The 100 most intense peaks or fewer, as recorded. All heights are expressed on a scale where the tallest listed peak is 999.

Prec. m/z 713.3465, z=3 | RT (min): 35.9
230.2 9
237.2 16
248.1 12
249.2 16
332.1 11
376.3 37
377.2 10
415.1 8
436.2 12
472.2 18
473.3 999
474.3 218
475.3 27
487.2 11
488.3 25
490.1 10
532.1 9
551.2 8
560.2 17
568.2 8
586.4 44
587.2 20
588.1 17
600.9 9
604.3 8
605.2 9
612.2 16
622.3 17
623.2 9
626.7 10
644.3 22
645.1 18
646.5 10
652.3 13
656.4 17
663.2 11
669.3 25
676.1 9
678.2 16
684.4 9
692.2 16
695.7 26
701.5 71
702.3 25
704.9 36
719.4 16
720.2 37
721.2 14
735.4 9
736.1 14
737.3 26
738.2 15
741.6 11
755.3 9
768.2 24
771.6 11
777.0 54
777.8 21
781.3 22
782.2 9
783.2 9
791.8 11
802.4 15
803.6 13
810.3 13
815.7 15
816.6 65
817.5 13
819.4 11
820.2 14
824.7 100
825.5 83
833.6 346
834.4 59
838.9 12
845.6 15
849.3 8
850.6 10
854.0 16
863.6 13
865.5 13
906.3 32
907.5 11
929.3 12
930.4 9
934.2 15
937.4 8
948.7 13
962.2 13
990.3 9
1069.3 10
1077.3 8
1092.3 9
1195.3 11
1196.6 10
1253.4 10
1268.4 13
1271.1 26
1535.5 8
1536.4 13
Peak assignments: 376.3 -> y1+; 473.3 -> y2+; 586.4 -> y3+; 737.3 -> b6+; 834.4 -> b7+; 777.0 -> b14++; 833.6 -> b15++; 720.2 -> b6-NH3+; 824.7 -> b15-H2O++ or b15-NH3++; 377.2 -> y1+ 13C; 474.3 -> y2+ 13C; 587.2 -> y3+ 13C; 721.2 -> b6-NH3+ 13C; 738.2 -> b6+ 13C
Candidates:
* QHLENDPGSNEDTDIPK[+229.1629] (0.99)
PTMs: a TMT 6/10/11-plex tag on K17; Theoretical neutral mass: 2137.0126 Da; Share of listed intensity explained: 59%; Bonds covered: 5 of 16; Protein: Thioredoxin-like protein 1 (TXNL1, O43396); Location: 105-121; Protein's organism: Homo sapiens

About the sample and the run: In terms of species, the sample is from Homo sapiens. Sample details: strain: HEK293T; material: cells; extract: streptavidin pull-down of biotinylated proteins; mixed conditions: BioID2 alone, BioID2-polyGP, -polyGA, -polyPA, -polyGR, -polyPR, pools. Digestion: trypsin. Precursors were fragmented using CID; instrument: Orbitrap Fusion Lumos. Fragment m/z values are accurate only to about 0.5.